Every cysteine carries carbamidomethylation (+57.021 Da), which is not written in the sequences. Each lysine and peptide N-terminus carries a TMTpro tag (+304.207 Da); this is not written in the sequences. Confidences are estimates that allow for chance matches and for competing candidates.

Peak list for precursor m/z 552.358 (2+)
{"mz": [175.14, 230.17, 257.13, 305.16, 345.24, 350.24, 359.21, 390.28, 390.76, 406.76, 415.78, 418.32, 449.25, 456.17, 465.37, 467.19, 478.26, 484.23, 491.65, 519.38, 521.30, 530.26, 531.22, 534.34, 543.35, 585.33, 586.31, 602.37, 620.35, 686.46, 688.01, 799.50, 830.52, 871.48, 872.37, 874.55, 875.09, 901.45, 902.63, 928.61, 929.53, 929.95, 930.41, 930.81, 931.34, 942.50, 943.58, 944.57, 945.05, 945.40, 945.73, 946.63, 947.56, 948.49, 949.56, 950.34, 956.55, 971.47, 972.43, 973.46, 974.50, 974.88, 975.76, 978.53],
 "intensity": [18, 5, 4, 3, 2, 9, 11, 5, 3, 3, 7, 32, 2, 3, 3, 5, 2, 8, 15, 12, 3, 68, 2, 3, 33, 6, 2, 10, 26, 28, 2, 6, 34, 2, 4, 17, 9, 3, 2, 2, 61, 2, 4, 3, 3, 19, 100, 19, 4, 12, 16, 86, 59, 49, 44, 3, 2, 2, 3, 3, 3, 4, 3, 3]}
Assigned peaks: {"175.14": "y_1 +R", "484.23": "y_4 +PLV", "585.33": "y_5 +T", "686.46": "y_6 +T", "418.32": "b_1 +L", "519.38": "b_2 +T", "620.35": "b_3 +T", "830.52": "b_5 +PL", "929.53": "b_6 +V", "257.13": "y_2-NH3", "602.37": "b_3-H2O", "390.28": "a_1", "543.35": "precursor-H2O²⁺", "586.31": "y_5 M+1"}
Putative peptide: LTTPLVR
Est. probability: 95%
Modified residues: only the fixed ones
Formula: C44[13C]7H91N11[15N]2O13
Bond coverage: 5 of 6
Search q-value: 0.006
Residues whose order the peaks leave open: P4-L5

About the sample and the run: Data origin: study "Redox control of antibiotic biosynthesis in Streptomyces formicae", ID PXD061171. Source organism: Streptomyces formicae. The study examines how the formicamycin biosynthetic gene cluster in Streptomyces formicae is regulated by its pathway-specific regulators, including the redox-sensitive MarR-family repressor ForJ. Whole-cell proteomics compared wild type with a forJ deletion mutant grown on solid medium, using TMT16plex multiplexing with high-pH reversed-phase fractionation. Conditions of this sample: material: whole-cell biomass; medium: SFM agar; time: 5 days growth. The protease used was trypsin. Setup: Orbitrap Eclipse, CID. Fragment masses are of low resolution, good to about 0.5 m/z.